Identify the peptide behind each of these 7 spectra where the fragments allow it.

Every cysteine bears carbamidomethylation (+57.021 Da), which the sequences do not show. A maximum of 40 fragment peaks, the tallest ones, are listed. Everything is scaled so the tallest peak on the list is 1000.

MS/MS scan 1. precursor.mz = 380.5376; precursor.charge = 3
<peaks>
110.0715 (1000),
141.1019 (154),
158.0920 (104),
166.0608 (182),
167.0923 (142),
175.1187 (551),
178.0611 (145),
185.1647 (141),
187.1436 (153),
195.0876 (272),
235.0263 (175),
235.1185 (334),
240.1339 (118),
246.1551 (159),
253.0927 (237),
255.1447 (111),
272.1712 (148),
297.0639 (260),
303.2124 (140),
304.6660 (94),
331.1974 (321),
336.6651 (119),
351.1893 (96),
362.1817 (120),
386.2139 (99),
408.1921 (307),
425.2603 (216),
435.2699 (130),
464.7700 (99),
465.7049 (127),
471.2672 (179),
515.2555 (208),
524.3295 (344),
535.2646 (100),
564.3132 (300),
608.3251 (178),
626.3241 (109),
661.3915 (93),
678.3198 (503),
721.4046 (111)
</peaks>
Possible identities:
#1 PASVLHNM[Oxidation]VR	weak
Ions assigned: 175.1187 -> y1; 535.2646 -> y4; 336.6651 -> y5²⁺; 158.0920 -> y1-NH3; 471.2672 -> y4-CH4SO; 608.3251 -> y5-CH4SO; 304.6660 -> y5-CH4SO²⁺; 351.1893 -> b7-H2O²⁺; 141.1019 -> a2; 110.0715 -> imm H

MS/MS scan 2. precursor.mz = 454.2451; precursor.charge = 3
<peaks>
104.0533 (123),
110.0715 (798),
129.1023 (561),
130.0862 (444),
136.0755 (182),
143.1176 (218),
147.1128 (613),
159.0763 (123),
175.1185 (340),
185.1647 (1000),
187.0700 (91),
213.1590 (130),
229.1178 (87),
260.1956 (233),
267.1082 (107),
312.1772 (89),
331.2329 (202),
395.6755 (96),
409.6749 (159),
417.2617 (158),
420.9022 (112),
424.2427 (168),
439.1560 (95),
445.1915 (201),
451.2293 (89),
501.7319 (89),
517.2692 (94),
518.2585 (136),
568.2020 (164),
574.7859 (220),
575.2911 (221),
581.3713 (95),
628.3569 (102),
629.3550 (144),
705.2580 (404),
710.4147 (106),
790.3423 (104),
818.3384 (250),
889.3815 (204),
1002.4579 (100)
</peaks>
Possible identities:
#1 VIDADHEHIAIK	very strong
Ions assigned: 147.1128 -> y1; 260.1956 -> y2; 331.2329 -> y3; 581.3713 -> y5; 710.4147 -> y6; 424.2427 -> y7²⁺; 517.2692 -> y9²⁺; 574.7859 -> y10²⁺; 213.1590 -> b2; 129.1023 -> y1-H2O; 130.0862 -> y1-NH3; 185.1647 -> a2; 159.0763 -> int. DA-CO; 187.0700 -> int. DA; 229.1178 -> int. ID; 267.1082 -> int. HE; 439.1560 -> int. DADH; 451.2293 -> int. EHIA; 110.0715 -> imm H; 575.2911 -> y10²⁺ M+1

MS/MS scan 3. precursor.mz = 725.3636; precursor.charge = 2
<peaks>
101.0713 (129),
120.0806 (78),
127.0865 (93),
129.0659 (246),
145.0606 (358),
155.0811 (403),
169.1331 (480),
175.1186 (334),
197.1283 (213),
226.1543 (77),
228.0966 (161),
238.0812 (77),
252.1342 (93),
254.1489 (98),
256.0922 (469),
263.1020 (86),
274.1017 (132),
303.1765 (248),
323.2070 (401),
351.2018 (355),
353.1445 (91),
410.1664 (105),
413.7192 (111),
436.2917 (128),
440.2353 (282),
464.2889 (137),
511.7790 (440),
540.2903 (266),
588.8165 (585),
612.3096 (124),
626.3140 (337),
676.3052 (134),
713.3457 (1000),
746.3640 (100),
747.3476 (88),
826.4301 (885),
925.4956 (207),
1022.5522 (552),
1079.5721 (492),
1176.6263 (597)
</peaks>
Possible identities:
#1 LGGEMDKDMIAIR isolated at M+1	weak
#2 QWYETNAPRAGR isolated at M+1	very weak
More than one peptide fits the precursor and some of the fragments.
Ions assigned (top candidate): 175.1186 -> y1

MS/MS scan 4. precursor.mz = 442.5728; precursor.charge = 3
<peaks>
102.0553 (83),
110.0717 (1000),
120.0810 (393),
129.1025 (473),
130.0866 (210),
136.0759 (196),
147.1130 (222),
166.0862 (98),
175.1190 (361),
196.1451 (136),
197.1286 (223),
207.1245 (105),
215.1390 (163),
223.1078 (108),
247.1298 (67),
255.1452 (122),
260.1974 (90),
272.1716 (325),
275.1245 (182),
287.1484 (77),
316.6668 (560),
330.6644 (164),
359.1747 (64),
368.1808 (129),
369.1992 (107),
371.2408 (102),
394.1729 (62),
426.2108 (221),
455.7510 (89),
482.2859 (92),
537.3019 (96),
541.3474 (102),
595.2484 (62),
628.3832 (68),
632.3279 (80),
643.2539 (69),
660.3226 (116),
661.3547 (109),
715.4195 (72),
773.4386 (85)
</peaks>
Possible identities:
#1 ELATHHVGGYLK isolated at M+1	strong
Ions assigned: 147.1130 -> y1; 260.1974 -> y2; 537.3019 -> y5; 773.4386 -> y7; 455.7510 -> y8²⁺; 129.1025 -> y1-H2O; 130.0866 -> y1-NH3; 102.0553 -> a1; 215.1390 -> a2; 110.0717 -> imm H; 136.0759 -> imm Y

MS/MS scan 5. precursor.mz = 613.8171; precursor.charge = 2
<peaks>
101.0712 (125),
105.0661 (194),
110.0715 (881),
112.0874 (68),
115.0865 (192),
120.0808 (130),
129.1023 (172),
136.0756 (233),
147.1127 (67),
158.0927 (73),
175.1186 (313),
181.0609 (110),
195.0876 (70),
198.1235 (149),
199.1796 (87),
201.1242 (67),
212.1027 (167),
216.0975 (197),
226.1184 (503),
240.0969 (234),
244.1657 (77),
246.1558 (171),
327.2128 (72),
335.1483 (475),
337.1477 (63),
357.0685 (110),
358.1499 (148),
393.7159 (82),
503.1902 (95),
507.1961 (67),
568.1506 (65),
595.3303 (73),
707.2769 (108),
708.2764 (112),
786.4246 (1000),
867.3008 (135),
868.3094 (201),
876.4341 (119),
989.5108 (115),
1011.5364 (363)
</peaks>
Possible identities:
#1 SQPQPGVTAWR	weak
Ions assigned: 175.1186 -> y1; 786.4246 -> y7; 393.7159 -> y7²⁺; 1011.5364 -> y9; 216.0975 -> b2; 158.0927 -> y1-NH3; 101.0712 -> imm Q; 112.0874 -> imm R-NH3

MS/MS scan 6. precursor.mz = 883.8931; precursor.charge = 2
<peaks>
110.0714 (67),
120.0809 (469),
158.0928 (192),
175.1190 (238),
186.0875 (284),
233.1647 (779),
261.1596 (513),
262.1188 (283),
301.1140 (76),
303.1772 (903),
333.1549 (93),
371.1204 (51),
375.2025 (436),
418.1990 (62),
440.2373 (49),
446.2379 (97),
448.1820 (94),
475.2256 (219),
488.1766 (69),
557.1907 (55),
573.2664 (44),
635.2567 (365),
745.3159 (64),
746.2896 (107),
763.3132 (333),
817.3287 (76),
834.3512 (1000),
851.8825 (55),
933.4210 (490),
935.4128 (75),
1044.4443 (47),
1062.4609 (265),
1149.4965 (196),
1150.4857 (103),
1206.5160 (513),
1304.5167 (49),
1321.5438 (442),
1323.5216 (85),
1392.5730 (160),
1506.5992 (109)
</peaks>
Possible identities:
#1 IFNADGSEVAQCGN[Deamidated]GAR	very strong
Ions assigned: 175.1190 -> y1; 303.1772 -> y3; 418.1990 -> y4; 475.2256 -> y5; 635.2567 -> y6; 763.3132 -> y7; 1062.4609 -> y10; 1149.4965 -> y11; 1206.5160 -> y12; 1321.5438 -> y13; 1392.5730 -> y14; 261.1596 -> b2; 375.2025 -> b3; 446.2379 -> b4; 933.4210 -> b9; 158.0928 -> y1-NH3; 746.2896 -> y7-NH3; 1044.4443 -> y10-H2O; 1304.5167 -> y13-NH3; 817.3287 -> b8-NH3; 233.1647 -> a2; 186.0875 -> int. NA; 262.1188 -> int. FN; 301.1140 -> int. NAD; 333.1549 -> int. FNA; 448.1820 -> int. FNAD; 120.0809 -> imm F

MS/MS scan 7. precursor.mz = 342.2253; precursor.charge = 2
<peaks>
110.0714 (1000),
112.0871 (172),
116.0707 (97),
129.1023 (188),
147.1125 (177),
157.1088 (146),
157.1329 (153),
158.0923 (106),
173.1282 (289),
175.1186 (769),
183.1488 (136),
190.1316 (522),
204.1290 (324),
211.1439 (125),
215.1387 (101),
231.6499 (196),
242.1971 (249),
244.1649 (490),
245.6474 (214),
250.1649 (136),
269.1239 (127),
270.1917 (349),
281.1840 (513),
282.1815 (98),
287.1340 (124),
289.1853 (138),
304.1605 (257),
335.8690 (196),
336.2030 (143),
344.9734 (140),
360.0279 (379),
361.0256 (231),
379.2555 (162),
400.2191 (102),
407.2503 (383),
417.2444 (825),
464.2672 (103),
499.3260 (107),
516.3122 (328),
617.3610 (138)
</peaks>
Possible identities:
#1 LAPIAAK	weak
Ions assigned: 147.1125 -> y1; 289.1853 -> y3; 499.3260 -> y5; 250.1649 -> y5²⁺; 282.1815 -> b3; 129.1023 -> y1-H2O; 157.1329 -> a2

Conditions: The proteins had been digested by trypsin. Mass spectrometer: Q Exactive HF. Fragmentation method: HCD.